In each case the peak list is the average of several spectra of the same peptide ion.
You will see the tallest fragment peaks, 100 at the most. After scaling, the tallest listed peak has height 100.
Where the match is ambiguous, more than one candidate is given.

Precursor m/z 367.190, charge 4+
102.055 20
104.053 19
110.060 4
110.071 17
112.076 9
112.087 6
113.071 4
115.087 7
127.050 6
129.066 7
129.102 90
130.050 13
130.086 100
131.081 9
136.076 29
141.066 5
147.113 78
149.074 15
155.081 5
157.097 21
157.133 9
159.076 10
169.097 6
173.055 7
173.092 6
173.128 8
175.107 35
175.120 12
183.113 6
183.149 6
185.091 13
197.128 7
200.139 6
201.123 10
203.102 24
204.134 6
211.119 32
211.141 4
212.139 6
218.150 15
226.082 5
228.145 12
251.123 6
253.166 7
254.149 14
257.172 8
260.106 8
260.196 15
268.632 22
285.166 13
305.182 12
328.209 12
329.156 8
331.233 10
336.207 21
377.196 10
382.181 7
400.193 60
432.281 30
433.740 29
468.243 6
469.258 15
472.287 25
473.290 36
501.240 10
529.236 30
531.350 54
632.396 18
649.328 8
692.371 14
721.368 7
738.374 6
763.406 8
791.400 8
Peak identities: 147.113: y1; 218.150: y2; 305.182: y3; 468.243: y4; 377.196: y6(2+); 433.740: y7(2+); 469.258: y8(2+); 228.145: b2; 285.166: b3; 400.193: b4; 529.236: b5; 129.102: y1-18; 130.086: y1-17; 200.139: y2-18; 201.123: y2-17; 211.119: b2-17; 382.181: b4-18; 257.172: a3; 501.240: a5; 329.156: int. RGD; 102.055: immonium E; 112.087: immonium R-17; 136.076: immonium Y
ID: ARGDEALREYSAK
Match probability: 0.99
Modifications: none | Elemental formula: C61H100N20O22 | Intensity explained: 49% | Species: Escherichia coli | Order not fixed by the main ion series: A1-R2, R8-E9

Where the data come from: Organism: Escherichia coli. Fragmentation: HCD.